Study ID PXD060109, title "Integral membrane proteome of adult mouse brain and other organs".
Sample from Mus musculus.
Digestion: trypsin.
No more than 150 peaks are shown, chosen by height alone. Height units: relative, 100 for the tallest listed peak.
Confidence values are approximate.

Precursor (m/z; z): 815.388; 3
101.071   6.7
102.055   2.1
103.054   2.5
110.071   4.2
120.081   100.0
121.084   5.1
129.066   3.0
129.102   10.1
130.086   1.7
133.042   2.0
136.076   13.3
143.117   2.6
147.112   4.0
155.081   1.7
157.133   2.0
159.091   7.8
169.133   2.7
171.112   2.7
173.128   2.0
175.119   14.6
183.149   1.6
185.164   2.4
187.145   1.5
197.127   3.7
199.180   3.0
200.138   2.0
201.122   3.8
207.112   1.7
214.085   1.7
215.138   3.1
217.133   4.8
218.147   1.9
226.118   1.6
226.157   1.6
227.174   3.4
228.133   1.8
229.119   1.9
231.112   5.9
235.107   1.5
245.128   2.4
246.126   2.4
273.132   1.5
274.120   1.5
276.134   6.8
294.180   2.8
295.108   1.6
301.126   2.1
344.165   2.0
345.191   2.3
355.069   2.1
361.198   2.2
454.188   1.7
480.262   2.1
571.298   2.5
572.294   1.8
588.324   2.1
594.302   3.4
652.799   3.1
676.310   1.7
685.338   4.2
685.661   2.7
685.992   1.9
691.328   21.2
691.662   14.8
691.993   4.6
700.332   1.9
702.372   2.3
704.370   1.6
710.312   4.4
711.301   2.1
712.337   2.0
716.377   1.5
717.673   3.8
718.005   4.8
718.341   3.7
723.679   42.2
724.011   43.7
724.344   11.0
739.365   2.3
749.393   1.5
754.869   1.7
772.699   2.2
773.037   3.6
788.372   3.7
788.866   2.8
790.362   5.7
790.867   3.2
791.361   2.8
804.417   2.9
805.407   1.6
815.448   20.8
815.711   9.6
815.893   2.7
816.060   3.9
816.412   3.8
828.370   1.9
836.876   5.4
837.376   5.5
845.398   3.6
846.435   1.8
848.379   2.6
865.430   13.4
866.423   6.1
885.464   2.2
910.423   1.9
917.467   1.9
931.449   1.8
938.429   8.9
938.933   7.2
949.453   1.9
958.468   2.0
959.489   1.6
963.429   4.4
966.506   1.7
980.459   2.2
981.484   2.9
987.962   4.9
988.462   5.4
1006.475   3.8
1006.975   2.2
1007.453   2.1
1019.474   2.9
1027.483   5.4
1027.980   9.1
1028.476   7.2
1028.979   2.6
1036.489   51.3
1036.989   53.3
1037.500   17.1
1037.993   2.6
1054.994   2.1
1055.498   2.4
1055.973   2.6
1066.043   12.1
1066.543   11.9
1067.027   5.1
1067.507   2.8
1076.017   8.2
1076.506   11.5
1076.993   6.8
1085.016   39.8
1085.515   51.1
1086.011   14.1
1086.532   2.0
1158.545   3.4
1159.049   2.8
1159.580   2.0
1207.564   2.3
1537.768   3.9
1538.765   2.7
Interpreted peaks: 175.119 = y1, 361.198 = y2, 588.324 = y4, 702.372 = y5, 865.430 = y6, 788.372 = y12 2+, 845.398 = y13 2+, 938.429 = y14 2+, 987.962 = y15 2+, 1036.489 = y16 2+, 1085.016 = y17 2+, 723.679 = y17 3+, 1158.545 = y18 2+, 772.699 = y18 3+, 129.066 = b2, 276.134 = b3, 571.298 = y4-NH3, 685.338 = y5-NH3, 836.876 = y13-NH3 2+, 1027.483 = y16-H2O 2+, 1027.980 = y16-NH3 2+, 1076.017 = y17-H2O 2+, 949.453 = b9-NH3, 101.071 = a2, 169.133 = internal-PV-CO, 197.127 = internal-PV, 200.138 = internal-NL-CO, 207.112 = internal-AY-CO, 217.133 = internal-FP-CO, 228.133 = internal-NL, 235.107 = internal-AY, 245.128 = internal-FP, 294.180 = internal-PPV, 480.262 = internal-PPVW, 594.302 = internal-PPVWN, 711.301 = internal-PLAYLD(ca), 120.081 = F immonium, 136.076 = Y immonium, 159.091 = W immonium, 121.084 = F immonium isotope, 724.011 = y17 3+ isotope, 724.344 = y17 3+ 2nd isotope, 773.037 = y18 3+ isotope, 837.376 = y13-NH3 2+ isotope, 938.933 = y14 2+ isotope, 988.462 = y15 2+ isotope, 1028.476 = y16-NH3 2+ isotope, 1028.979 = y16-NH3 2+ 2nd isotope, 1036.989 = y16 2+ isotope, 1037.500 = y16 2+ 2nd isotope, 1037.993 = y16 2+ 3rd isotope, 1085.515 = y17 2+ isotope, 1086.011 = y17 2+ 2nd isotope, 1159.049 = y18 2+ isotope
Interpretation: GAFPPVWNPLAYLDYNNLWR + a calcium ion in place of two protons (+37.947 Da) (site open)
Estimated confidence: fairly confident
Not ruled out: none close
Source protein: Amine oxidase [flavin-containing] A (Maoa, Q64133); Measured neutral mass: 2443.142 Da